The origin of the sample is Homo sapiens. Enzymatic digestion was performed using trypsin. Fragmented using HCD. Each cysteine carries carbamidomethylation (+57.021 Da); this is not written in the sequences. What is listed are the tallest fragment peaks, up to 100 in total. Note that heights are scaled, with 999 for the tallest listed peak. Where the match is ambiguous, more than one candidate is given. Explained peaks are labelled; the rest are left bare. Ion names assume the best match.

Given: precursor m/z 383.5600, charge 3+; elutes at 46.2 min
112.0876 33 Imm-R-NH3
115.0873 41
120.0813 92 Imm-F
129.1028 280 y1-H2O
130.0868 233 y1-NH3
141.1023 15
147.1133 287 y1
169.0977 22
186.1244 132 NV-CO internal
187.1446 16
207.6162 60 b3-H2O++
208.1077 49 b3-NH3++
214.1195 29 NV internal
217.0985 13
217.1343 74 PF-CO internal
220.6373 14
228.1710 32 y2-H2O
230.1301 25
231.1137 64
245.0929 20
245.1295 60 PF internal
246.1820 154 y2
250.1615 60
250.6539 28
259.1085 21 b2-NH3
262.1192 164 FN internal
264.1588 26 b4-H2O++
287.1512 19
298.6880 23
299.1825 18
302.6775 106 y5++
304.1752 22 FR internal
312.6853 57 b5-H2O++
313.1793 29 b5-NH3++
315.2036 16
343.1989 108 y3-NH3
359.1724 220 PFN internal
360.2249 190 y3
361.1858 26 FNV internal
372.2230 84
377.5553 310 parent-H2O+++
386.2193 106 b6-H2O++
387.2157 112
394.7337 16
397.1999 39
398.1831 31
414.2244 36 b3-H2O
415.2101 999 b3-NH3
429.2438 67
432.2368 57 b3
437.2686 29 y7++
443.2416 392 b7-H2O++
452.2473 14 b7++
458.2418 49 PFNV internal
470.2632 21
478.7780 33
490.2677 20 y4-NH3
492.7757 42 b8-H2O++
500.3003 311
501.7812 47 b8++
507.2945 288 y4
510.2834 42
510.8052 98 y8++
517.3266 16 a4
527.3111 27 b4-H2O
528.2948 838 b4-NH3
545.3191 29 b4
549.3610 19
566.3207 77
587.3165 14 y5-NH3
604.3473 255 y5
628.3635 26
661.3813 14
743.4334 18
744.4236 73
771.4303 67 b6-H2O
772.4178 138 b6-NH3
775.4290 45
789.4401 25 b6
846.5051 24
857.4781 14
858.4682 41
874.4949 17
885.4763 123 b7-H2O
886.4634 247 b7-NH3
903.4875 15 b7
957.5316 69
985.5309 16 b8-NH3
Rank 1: QFRLPFNVK 0.99
Modifications: none
Theoretical neutral mass: 1147.6502 Da
Precursor mass error: +6.9 ppm
Order not shown by the fragments: none